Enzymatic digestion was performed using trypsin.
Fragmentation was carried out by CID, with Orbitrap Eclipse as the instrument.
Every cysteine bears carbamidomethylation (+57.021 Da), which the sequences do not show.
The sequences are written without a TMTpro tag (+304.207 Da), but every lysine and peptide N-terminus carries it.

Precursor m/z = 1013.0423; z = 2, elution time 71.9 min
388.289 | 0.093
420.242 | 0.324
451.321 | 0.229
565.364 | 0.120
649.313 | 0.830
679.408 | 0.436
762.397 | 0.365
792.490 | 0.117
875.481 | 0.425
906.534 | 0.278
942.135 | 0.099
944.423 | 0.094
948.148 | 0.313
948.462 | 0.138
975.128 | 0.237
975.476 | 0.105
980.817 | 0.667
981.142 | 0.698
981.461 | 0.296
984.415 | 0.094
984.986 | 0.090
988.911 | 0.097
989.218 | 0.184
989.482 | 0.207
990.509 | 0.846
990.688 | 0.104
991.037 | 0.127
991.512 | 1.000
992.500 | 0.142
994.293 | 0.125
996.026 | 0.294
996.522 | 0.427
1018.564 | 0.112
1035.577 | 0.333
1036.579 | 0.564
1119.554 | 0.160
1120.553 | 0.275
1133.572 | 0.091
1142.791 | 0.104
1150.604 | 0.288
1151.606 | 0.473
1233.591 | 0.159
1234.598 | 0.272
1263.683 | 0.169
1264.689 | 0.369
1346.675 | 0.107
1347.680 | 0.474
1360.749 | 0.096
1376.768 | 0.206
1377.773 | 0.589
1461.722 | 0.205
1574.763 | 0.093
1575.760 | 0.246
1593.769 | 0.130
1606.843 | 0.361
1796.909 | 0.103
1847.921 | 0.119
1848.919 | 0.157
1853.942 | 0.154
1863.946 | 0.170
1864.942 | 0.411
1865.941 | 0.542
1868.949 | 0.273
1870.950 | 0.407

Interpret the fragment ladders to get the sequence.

Precursor m/z = 1013.0423, charge = 2+, neutral mass = 2024.070 Da.

Stepping through the y ions from the C-terminus, beginning from water plus a proton (19.018):
y1 451.321: +432.303 = K(+304.21)
y2 565.364: +114.043 = N
y3 679.408: +114.044 = N
y4 792.490: +113.082 = L/I
y5 906.534: +114.044 = N
y6 1035.577: +129.043 = E
y7 1150.604: +115.027 = D
y8 1263.683: +113.079 = L/I
y9 1376.768: +113.085 = L/I
Difference between MH+ and the last y ion: 648.31 = a gap, left open

b ions: N-terminus first, starting mass one proton (1.007):
b1 420.242: +419.235 = D with the terminal +304.21
b3 649.313: +229.071 = a gap that fits D + N (order open)
b4 762.397: +113.084 = L/I
b5 875.481: +113.084 = L/I
b6 990.509: +115.028 = D
b7 1119.554: +129.045 = E
b8 1233.591: +114.037 = N
b9 1346.675: +113.084 = L/I
b11 1574.763: +228.088 = a gap that fits M + P, or N + N (order open)
What is left from the last b ion to MH+ less water: 432.30 = K(+304.21)

Together the steps give D<gap 229.071>LLDENLNNK, with each open stretch written as its mass. Any L could be I.

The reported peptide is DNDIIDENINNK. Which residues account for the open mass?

ND accounts for the 229.071 gap (calc. 229.070).
The peptide's calculated mass is 2024.067 Da.

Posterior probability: 99%
Interpreted peaks:
y1: 451.321
y2: 565.364
y3: 679.408
y4: 792.490
y5: 906.534
y6: 1035.577
y7: 1150.604
y8: 1263.683
y9: 1376.768
b1: 420.242
b3: 649.313
b4: 762.397
b5: 875.481
b6: 990.509
b7: 1119.554
b8: 1233.591
b9: 1346.675
b11: 1574.763
y7-NH3: 1133.572
b6 isotope: 991.512